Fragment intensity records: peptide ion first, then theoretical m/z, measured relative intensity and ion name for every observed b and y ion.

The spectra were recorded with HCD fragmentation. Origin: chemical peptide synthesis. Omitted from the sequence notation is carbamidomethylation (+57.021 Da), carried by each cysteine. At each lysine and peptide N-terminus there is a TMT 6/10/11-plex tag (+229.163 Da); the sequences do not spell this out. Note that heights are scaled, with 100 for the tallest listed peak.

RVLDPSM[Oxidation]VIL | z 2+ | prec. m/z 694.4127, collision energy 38
132.1019	2	y1
245.1860	12	y2
344.2544	2	y3
386.2713	4	b1
405.7554	2	b5(2+)
449.2714	19	b6(2+)
485.3397	1	b2
491.2898	13	y4
522.7891	100	b7(2+)
572.3233	33	b8(2+)
598.4238	3	b3
628.8654	8	b9(2+)
675.3746	2	y6
713.4507	57	b4
897.5355	4	b6
1044.5709	8	b7
1143.6394	3	b8

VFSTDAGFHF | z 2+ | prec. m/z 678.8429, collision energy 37
166.0863	3	y1
303.1452	42	y2
329.2386	18	b1
450.2136	2	y3
476.3070	12	b2
507.2350	2	y4
563.3391	8	b3
578.2722	7	y5
596.3034	2	b9(2+)
664.3867	6	b4
779.4137	63	b5
850.4508	24	b6
907.4723	100	b7
1028.4473	2	y9
1054.5406	39	b8

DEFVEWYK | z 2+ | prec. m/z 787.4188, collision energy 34
345.1971	67	b1
376.2757	78	y1
474.2397	69	b2
539.3391	55	y2
621.3082	68	b3
720.3766	61	b4
725.4184	72	y3
849.4192	100	b5
854.4610	46	y4
953.5294	25	y5
1035.4985	38	b6
1100.5978	24	y6
1198.5618	16	b7
1229.6404	18	y7

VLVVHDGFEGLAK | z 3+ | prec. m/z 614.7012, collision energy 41
329.2386	25	b1
376.2757	33	y1
389.2628	18	b5(2+)
442.3227	59	b2
446.7763	45	b6(2+)
447.3128	37	y2
475.2870	34	b7(2+)
541.3911	100	b3
548.8213	3	b8(2+)
560.3969	9	y3
601.8220	2	y9(2+)
613.3425	3	b9(2+)
617.4184	33	y4
640.4595	73	b4
641.8533	4	b10(2+)
746.4610	13	y5
777.5184	2	b5
892.5453	1	b6
893.5294	3	y6
950.5508	7	y7
1065.5778	5	y8

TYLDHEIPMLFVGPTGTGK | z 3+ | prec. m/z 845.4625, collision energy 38
331.2179	5	b1
376.2757	18	y1
395.2370	4	y6(2+)
423.7478	1	y7(2+)
430.2292	53	b5(2+)
433.2972	24	y2
494.2812	9	b2
494.7505	100	b6(2+)
534.3448	13	y3
551.2925	40	b7(2+)
591.3663	28	y4
599.8189	17	b8(2+)
607.3653	10	b3
665.3392	9	b9(2+)
692.4140	16	y5
722.3922	85	b4
789.4668	32	y6
846.4882	81	y7
859.4511	18	b5
945.5566	16	y8
972.5106	1	b15(2+)
988.4937	47	b6
1092.6251	8	y9
1101.5778	23	b7
1102.5848	18	y18(2+)
1205.7091	2	y10
1329.6710	1	b9
1433.8024	2	y12

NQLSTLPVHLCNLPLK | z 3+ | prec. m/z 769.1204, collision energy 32
344.2131	3	b1
376.2757	33	y1
472.2717	5	b2
489.3598	6	y2
585.3558	6	b3
586.4125	100	y3
610.3535	30	b9(2+)
612.3602	12	y8(2+)
666.8955	13	b10(2+)
672.3878	5	b4
699.4966	14	y4
710.4208	6	y10(2+)
746.9108	7	b11(2+)
773.4355	16	b5
803.9323	14	b12(2+)
813.5396	13	y5
860.4743	12	b13(2+)
886.5195	31	b6
973.5702	27	y6
1082.6407	31	b8
1086.6543	15	y7
1219.6996	3	b9
1223.7131	4	y8